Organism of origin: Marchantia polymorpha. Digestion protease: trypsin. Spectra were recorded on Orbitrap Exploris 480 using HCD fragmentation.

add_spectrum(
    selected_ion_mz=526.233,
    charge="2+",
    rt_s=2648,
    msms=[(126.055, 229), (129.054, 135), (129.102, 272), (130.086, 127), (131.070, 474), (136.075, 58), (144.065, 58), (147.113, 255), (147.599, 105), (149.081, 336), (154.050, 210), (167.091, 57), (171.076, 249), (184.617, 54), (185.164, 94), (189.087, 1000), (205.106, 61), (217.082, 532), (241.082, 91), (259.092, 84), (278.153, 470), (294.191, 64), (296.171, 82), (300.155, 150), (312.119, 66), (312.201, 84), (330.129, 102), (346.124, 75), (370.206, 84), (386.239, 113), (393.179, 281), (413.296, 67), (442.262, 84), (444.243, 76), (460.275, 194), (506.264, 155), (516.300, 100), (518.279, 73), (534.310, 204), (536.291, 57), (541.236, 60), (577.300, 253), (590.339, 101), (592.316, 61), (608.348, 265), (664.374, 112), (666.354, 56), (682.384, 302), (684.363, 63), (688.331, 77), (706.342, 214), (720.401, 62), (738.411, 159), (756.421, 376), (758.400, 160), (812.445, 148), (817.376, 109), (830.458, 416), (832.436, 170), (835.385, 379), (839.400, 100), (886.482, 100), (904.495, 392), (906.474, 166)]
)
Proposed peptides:
#1 SEEEALDMK, probability 0.99
Modified residues: none
Molecular formula: C42H70N10O19S
Intensity explained: 40%
Cleavages seen: 7 of 8
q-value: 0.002
Organism: Marchantia polymorpha
Precursor neutral mass: 1050.451 Da
Specificity: one end was not made by the enzyme
Stretches of unproven order: S1-E2
Fragment assignments:
129.10  y1-H2O
130.09  y1-NH3
147.11  y1
189.09  a2
217.08  b2
278.15  y2
300.16  int(ALD)
312.12  int(EEA-H2O)
330.13  int(EEA)
346.12  b3
393.18  y3
506.26  y4
577.30  y5
688.33  y6-H2O
706.34  y6
817.38  y7-H2O
835.39  y7